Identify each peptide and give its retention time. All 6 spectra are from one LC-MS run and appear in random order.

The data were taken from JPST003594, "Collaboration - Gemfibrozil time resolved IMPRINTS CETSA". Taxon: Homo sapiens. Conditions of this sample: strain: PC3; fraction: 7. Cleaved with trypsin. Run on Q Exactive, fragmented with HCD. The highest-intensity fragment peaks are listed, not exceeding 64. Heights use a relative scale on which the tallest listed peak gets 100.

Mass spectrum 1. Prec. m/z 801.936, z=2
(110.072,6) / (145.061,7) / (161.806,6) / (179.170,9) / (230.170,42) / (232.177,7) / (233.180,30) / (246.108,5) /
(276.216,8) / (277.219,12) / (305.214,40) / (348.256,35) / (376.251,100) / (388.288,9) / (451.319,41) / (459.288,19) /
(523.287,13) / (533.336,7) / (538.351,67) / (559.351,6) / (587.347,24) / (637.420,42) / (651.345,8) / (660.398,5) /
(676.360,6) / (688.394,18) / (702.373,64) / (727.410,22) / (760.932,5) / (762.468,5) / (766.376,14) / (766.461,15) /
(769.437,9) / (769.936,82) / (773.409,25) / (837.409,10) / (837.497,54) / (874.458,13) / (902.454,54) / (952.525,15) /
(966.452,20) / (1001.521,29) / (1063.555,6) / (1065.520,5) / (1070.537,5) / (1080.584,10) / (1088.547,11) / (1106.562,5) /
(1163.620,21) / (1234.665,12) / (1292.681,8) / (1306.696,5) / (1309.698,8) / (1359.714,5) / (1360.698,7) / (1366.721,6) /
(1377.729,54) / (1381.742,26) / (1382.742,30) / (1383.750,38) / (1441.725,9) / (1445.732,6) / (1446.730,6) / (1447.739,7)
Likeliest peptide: [TMTpro]-AM[Oxidation]QDAEVSK[TMTpro] (prob. 99%)
Peaks accounted for:
* 451.32 = y(1)
* 538.35 = y(2)
* 637.42 = y(3)
* 766.46 = y(4)
* 837.50 = y(5)
* 952.53 = y(6)
* 1080.58 = y(7)
* 376.25 = b(1)
* 523.29 = b(2)
* 651.35 = b(3)
* 766.38 = b(4)
* 837.41 = b(5)
* 966.45 = b(6)
* 1065.52 = b(7)
* 1063.56 = y(7)-NH3
* 1163.62 = y(8)-CH4SO
* 459.29 = b(2)-CH4SO
* 587.35 = b(3)-CH4SO
* 702.37 = b(4)-CH4SO
* 773.41 = b(5)-CH4SO
* 902.45 = b(6)-CH4SO
* 1001.52 = b(7)-CH4SO
* 1088.55 = b(8)-CH4SO
* 348.26 = a(1)
* 769.94 = precursor-CH4SO^2
* 305.21 = intact tag
RT (min): 32.9

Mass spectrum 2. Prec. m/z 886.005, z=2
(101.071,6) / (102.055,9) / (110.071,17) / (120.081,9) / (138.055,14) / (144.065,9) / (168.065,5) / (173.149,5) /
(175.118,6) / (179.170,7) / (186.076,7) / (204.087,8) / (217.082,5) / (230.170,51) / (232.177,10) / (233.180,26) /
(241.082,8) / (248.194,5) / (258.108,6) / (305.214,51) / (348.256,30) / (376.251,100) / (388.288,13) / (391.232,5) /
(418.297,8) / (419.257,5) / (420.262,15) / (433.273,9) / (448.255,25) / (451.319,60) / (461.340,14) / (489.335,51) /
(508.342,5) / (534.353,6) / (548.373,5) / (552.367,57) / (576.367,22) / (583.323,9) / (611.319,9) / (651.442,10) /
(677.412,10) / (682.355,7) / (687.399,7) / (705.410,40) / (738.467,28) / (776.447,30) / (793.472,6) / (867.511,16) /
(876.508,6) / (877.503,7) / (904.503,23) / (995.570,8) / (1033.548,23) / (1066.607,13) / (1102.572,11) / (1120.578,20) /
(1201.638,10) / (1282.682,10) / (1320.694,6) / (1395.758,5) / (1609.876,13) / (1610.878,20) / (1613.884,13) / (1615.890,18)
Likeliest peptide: [TMTpro]-AISEAQESVTK[TMTpro] (prob. 99%)
Peaks accounted for:
* 451.32 = y(1)
* 552.37 = y(2)
* 738.47 = y(4)
* 867.51 = y(5)
* 995.57 = y(6)
* 1066.61 = y(7)
* 1282.68 = y(9)
* 1395.76 = y(10)
* 376.25 = b(1)
* 489.34 = b(2)
* 576.37 = b(3)
* 705.41 = b(4)
* 776.45 = b(5)
* 904.50 = b(6)
* 1033.55 = b(7)
* 1120.58 = b(8)
* 1320.69 = b(10)
* 534.35 = y(2)-H2O
* 687.40 = b(4)-H2O
* 1102.57 = b(8)-H2O
* 1201.64 = b(9)-H2O
* 348.26 = a(1)
* 461.34 = a(2)
* 548.37 = a(3)
* 677.41 = a(4)
* 876.51 = a(6)
* 217.08 = internal-SE
* 258.11 = internal-QE
* 101.07 = Q immonium
* 102.06 = E immonium
* 305.21 = intact tag
RT (min): 42.0

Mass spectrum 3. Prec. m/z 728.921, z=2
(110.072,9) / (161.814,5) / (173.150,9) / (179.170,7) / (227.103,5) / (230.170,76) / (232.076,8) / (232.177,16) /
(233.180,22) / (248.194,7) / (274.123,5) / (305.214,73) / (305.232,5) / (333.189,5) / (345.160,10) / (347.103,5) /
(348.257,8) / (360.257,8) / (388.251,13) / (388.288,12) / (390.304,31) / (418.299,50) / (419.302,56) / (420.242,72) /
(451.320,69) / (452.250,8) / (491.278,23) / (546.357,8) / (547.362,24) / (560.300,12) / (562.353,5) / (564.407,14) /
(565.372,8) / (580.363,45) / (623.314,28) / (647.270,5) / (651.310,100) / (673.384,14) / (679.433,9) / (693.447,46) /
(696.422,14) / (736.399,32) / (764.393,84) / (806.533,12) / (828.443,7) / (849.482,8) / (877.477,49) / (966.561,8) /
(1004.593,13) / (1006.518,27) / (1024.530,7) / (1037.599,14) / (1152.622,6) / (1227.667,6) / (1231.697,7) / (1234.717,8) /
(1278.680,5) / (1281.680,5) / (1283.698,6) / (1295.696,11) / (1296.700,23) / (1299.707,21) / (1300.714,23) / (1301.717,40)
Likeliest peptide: [TMTpro]-DAC[Carbamidomethyl]IIEK[TMTpro] (prob. 99%)
Peaks accounted for:
* 451.32 = y(1)
* 580.36 = y(2)
* 693.45 = y(3)
* 806.53 = y(4)
* 966.56 = y(5)
* 1037.60 = y(6)
* 420.24 = b(1)
* 491.28 = b(2)
* 651.31 = b(3)
* 764.39 = b(4)
* 877.48 = b(5)
* 1006.52 = b(6)
* 562.35 = y(2)-H2O
* 623.31 = a(3)
* 736.40 = a(4)
* 849.48 = a(5)
* 232.08 = internal-AC[Carbamidomethyl]
* 274.12 = internal-C[Carbamidomethyl]I
* 345.16 = internal-AC[Carbamidomethyl]I
* 305.21 = intact tag
RT (min): 44.6

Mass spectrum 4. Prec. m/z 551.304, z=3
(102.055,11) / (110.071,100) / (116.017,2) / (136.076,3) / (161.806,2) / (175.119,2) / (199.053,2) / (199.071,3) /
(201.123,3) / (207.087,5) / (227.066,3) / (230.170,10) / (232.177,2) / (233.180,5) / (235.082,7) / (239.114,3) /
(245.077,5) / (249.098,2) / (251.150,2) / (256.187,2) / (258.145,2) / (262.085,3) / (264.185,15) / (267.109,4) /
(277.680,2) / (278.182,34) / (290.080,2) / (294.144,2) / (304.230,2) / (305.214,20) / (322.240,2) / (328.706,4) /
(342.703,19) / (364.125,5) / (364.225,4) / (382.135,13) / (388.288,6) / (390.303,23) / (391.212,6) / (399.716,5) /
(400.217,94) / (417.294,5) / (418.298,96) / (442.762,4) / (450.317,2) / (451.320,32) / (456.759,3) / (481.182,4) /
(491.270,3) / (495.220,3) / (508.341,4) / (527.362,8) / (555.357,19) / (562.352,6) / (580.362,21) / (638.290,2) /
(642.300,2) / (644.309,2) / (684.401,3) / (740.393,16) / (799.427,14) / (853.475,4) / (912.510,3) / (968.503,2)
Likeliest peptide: [TMTpro]-LHEDLC[Carbamidomethyl]EK[TMTpro] (prob. 99%)
Peaks accounted for:
* 451.32 = y(1)
* 580.36 = y(2)
* 740.39 = y(3)
* 853.48 = y(4)
* 968.50 = y(5)
* 418.30 = b(1)
* 555.36 = b(2)
* 278.18 = b(2)^2
* 684.40 = b(3)
* 342.70 = b(3)^2
* 799.43 = b(4)
* 400.22 = b(4)^2
* 912.51 = b(5)
* 456.76 = b(5)^2
* 562.35 = y(2)-H2O
* 391.21 = b(4)-H2O^2
* 390.30 = a(1)
* 527.36 = a(2)
* 227.07 = internal-ED-H2O
* 239.11 = internal-HE-CO
* 245.08 = internal-ED
* 249.10 = internal-HE-H2O
* 262.09 = internal-C[Carbamidomethyl]E-CO
* 267.11 = internal-HE
* 290.08 = internal-C[Carbamidomethyl]E
* 364.13 = internal-HED-H2O
* 382.14 = internal-HED
* 495.22 = internal-HEDL
* 102.06 = E immonium
* 110.07 = H immonium
* 305.21 = intact tag
RT (min): 36.7

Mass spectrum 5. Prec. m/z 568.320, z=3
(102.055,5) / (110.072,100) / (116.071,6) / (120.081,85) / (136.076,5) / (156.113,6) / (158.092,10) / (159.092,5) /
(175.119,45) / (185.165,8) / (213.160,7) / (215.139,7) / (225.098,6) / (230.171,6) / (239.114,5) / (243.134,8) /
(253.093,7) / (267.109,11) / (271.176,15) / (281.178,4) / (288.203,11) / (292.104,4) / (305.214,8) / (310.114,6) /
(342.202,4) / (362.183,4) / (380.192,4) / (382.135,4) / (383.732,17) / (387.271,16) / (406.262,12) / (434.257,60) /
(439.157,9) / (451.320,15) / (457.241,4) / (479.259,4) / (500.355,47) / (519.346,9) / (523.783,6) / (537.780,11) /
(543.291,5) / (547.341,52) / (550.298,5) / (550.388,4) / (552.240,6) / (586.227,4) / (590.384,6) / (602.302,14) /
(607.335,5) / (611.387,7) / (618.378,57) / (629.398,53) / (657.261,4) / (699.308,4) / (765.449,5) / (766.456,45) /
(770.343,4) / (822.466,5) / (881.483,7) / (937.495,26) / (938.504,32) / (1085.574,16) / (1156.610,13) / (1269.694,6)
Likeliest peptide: [TMTpro]-ELAFGDHELVIR (prob. 99%)
Peaks accounted for:
* 175.12 = y(1)
* 288.20 = y(2)
* 387.27 = y(3)
* 500.36 = y(4)
* 629.40 = y(5)
* 766.46 = y(6)
* 383.73 = y(6)^2
* 881.48 = y(7)
* 938.50 = y(8)
* 1085.57 = y(9)
* 543.29 = y(9)^2
* 1156.61 = y(10)
* 1269.69 = y(11)
* 434.26 = b(1)
* 547.34 = b(2)
* 618.38 = b(3)
* 765.45 = b(4)
* 822.47 = b(5)
* 937.50 = b(6)
* 537.78 = b(7)^2
* 602.30 = b(8)^2
* 158.09 = y(1)-NH3
* 271.18 = y(2)-NH3
* 611.39 = y(5)-H2O
* 406.26 = a(1)
* 519.35 = a(2)
* 590.38 = a(3)
* 185.17 = internal-LV-CO
* 213.16 = internal-LV
* 215.14 = internal-EL-CO
* 225.10 = internal-DH-CO
* 239.11 = internal-HE-CO
* 243.13 = internal-EL
* 253.09 = internal-DH
* 267.11 = internal-HE
* 310.11 = internal-GDH
* 342.20 = internal-ELV
* 362.18 = internal-HEL-H2O
* 380.19 = internal-HEL
* 382.14 = internal-DHE
* 439.16 = internal-GDHE
* 479.26 = internal-HELV
* 102.06 = E immonium
* 110.07 = H immonium
* 120.08 = F immonium
* 305.21 = intact tag
RT (min): 51.9

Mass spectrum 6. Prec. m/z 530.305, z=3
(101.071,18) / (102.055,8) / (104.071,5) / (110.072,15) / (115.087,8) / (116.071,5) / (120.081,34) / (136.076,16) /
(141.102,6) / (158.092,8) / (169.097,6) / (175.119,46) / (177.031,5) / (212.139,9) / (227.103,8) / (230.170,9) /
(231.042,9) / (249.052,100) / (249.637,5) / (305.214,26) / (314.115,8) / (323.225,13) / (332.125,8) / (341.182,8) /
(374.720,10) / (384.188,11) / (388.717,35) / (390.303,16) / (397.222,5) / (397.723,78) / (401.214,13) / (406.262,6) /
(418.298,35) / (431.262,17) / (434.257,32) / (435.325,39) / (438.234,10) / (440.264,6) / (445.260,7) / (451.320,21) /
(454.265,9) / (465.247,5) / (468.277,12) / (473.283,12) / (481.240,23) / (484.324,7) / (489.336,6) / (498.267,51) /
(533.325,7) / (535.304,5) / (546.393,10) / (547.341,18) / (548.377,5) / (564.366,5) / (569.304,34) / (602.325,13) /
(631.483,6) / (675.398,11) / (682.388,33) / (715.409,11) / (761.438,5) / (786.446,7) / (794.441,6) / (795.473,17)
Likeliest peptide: [TMTpro]-ELQQALEGQLR (prob. 99%)
Peaks accounted for:
* 175.12 = y(1)
* 473.28 = y(4)
* 602.33 = y(5)
* 715.41 = y(6)
* 786.45 = y(7)
* 434.26 = b(1)
* 547.34 = b(2)
* 675.40 = b(3)
* 158.09 = y(1)-NH3
* 406.26 = a(1)
* 101.07 = Q immonium
* 102.06 = E immonium
* 305.21 = intact tag
RT (min): 52.6